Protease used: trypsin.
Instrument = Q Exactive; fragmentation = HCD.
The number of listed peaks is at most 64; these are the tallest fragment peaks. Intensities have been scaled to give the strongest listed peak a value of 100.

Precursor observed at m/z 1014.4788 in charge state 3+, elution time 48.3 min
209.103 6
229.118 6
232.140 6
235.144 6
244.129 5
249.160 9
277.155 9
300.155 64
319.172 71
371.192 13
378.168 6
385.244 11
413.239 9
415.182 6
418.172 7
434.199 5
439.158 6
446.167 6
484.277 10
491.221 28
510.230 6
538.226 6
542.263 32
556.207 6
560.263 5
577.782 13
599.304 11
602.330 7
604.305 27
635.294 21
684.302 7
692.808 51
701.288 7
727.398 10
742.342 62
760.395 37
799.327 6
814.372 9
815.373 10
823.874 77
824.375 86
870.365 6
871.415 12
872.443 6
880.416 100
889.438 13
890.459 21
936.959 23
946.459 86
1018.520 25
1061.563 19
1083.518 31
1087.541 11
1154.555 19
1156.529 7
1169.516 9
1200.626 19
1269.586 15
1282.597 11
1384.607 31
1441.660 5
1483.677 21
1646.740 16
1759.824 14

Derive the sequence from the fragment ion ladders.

A precursor at m/z 1014.4788 with charge 3+ means a neutral mass of 3040.415 Da.

y ladder (C-terminus first), start = water + proton (19.018):
y2 232.140: +213.122 = possibly G + R, or N + V (order not shown)
y3 319.172: +87.032 = S
y4 434.199: +115.027 = D
y5 491.221: +57.022 = G
y6 604.305: +113.084 = L/I
y ion 760.395: +156.090 = possibly R, or G + V (order not shown)
y ion 889.438: +129.043 = E
y ion 946.459: +57.021 = G
y ion 1083.518: +137.059 = H
y ion 1154.555: +71.037 = A
y ion 1269.586: +115.031 = D
y ion 1384.607: +115.021 = D
y ion 1483.677: +99.070 = V
y ion 1646.740: +163.063 = Y
y ion 1759.824: +113.084 = L/I
From the end of the y ladder to the whole peptide (MH+): 1281.60 = a gap that this step does not resolve

b ladder as read from the N-terminus, with a proton (1.007) as the base:
b ion 300.155: +299.148 = possibly L/I + W (order not shown)
b ion 413.239: +113.084 = L/I
b ion 484.277: +71.038 = A
b ion 599.304: +115.027 = D
b ion 727.398: +128.094 = K
b ion 890.459: +163.061 = Y
b ion 1018.520: +128.061 = Q
b ion 1169.516: +150.996 = C(+47.98)
b ion 1282.597: +113.081 = L/I

Sequence with mass gaps: <gap 299.148>LADKYQC[+47.9847]LLYVDDAHGE<gap 156.090>LGDS<gap 213.122>. L stands for leucine or isoleucine, which have the same mass.

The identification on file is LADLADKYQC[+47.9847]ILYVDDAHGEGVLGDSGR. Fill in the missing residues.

The gap of 299.148 is LAD, calculated 299.148.
The gap of 156.090 is GV, calculated 156.090.
The gap of 213.122 is GR, calculated 213.123.
The whole peptide comes to 3040.408 Da, against 3040.415 measured.

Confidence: high
Annotation: 209.103 is int. AH; 229.118 is int. DL; 232.140 is y2; 244.129 is int. DK; 249.160 is int. LY-CO; 277.155 is int. LY; 300.155 is b3; 319.172 is y3; 371.192 is int. ADLA; 378.168 is int. C[+47.9847]IL; 385.244 is a4; 413.239 is b4; 415.182 is int. DLAD; 434.199 is y4; 439.158 is int. DDAH; 484.277 is b5; 491.221 is y5; 542.263 is y11(2+); 556.207 is int. YQC[+47.9847]I; 577.782 is y12(2+); 599.304 is b6; 604.305 is y6; 635.294 is y13(2+); 692.808 is y14(2+); 727.398 is b7; 742.342 is y15(2+); 760.395 is y8; 823.874 is y16(2+); 824.375 is y16(2+) M+1; 872.443 is b8-H2O; 880.416 is y17(2+); 889.438 is y9; 890.459 is b8; 936.959 is y18(2+); 946.459 is y10; 1018.520 is b9; 1083.518 is y11; 1154.555 is y12; 1169.516 is b10; 1269.586 is y13; 1282.597 is b11; 1384.607 is y14; 1483.677 is y15; 1646.740 is y16; 1759.824 is y17